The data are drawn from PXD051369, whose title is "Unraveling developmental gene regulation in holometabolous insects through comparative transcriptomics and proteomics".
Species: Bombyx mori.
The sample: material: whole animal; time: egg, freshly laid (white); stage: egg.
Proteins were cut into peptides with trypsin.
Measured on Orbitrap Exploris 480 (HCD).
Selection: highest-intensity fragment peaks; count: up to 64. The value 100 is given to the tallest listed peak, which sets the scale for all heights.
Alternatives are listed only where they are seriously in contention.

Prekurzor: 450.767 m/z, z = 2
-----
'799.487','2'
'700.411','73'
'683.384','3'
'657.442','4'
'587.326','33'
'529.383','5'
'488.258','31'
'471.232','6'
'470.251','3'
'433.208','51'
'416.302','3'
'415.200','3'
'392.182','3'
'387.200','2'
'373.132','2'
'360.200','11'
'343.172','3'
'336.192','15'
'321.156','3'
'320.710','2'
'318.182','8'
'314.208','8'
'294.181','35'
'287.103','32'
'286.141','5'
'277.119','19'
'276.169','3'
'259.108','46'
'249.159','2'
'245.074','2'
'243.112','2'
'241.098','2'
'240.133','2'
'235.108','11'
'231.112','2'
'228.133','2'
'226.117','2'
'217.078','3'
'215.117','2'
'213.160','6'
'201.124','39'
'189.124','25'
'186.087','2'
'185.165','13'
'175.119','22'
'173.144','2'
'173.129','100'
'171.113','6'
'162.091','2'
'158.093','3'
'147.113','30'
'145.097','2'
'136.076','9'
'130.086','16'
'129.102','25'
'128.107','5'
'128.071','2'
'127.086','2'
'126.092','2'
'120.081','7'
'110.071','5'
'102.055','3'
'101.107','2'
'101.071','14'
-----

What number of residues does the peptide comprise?
Its length is 8 residues.

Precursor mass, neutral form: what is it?
899.519 Da, which is the difference m/z − 1.00728 multiplied by 2.

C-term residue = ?
It is arginine (R).

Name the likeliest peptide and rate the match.
TVLVQGQR (almost certain)

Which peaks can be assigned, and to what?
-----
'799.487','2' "y7+"
'700.411','73' "y6+"
'683.384','3' "y6-NH3+"
'657.442','4' "?"
'587.326','33' "y5+"
'529.383','5' "?"
'488.258','31' "y4+"
'471.232','6' "y4-NH3+"
'470.251','3' "y4-H2O+"
'433.208','51' "?"
'416.302','3' "?"
'415.200','3' "?"
'392.182','3' "?"
'387.200','2' "?"
'373.132','2' "?"
'360.200','11' "y3+"
'343.172','3' "y3-NH3+"
'336.192','15' "?"
'321.156','3' "?"
'320.710','2' "?"
'318.182','8' "?"
'314.208','8' "b3+"
'294.181','35' "?"
'287.103','32' "?"
'286.141','5' "?"
'277.119','19' "?"
'276.169','3' "?"
'259.108','46' "?"
'249.159','2' "?"
'245.074','2' "?"
'243.112','2' "?"
'241.098','2' "?"
'240.133','2' "?"
'235.108','11' "?"
'231.112','2' "?"
'228.133','2' "internal VQ"
'226.117','2' "?"
'217.078','3' "?"
'215.117','2' "?"
'213.160','6' "internal VL"
'201.124','39' "b2+"
'189.124','25' "?"
'186.087','2' "internal QG"
'185.165','13' "internal VL-CO"
'175.119','22' "y1+"
'173.144','2' "?"
'173.129','100' "a2+"
'171.113','6' "?"
'162.091','2' "?"
'158.093','3' "y1-NH3+"
'147.113','30' "?"
'145.097','2' "?"
'136.076','9' "?"
'130.086','16' "?"
'129.102','25' "?"
'128.107','5' "?"
'128.071','2' "?"
'127.086','2' "?"
'126.092','2' "?"
'120.081','7' "?"
'110.071','5' "?"
'102.055','3' "?"
'101.107','2' "?"
'101.071','14' "imm(Q)"
-----

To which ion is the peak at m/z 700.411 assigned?
m/z 700.411 is y6+: the last 6 residues (LVQGQR), charge 1+.